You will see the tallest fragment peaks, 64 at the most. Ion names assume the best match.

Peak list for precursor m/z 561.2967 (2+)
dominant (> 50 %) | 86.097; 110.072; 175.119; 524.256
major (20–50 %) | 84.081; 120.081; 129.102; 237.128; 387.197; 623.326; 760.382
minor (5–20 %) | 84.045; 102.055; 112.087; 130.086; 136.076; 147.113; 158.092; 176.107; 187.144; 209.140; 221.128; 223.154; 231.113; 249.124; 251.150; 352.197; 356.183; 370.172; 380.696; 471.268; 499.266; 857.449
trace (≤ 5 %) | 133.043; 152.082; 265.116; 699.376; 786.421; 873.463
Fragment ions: y1 +R at 175.119; y3 +PD at 387.197; y4 +H at 524.256; y5 +V at 623.326; y6 +H at 760.382; y6++ at 380.696; y7 +L at 873.463; b2 +FT at 249.124; b4 +LH at 499.266; y1-NH3 at 158.092; y3-NH3 at 370.172; b2-H2O at 231.113; a2 at 221.128; a4 at 471.268; int. LH-CO at 223.154; int. LH at 251.150; int. TLH at 352.197; immonium L/I at 86.097; immonium H at 110.072; immonium R-NH3 at 112.087; immonium F at 120.081
Interpretation: FTLHVHPDR (very high)
PTMs: none
Calculated mass: 1120.5778 Da
Intensity explained: 70%
Backbone bonds with an ion: 6 of 8
Precursor neutral mass: 1120.579 Da

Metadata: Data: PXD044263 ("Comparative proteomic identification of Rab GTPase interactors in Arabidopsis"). Sample species: Arabidopsis thaliana. Sample conditions: strain: Col-0; material: roots; treatment: naphthyl acetic acid; dose: 5 µM; time: 3 days after treatment (17 days growth); medium: 0.3x Murashige and Skoog, 1% sucrose, liquid; extract: anti-GFP co-immunoprecipitation of crosslinked microsomes. The protease used was trypsin. For these measurements the instrument was Q Exactive.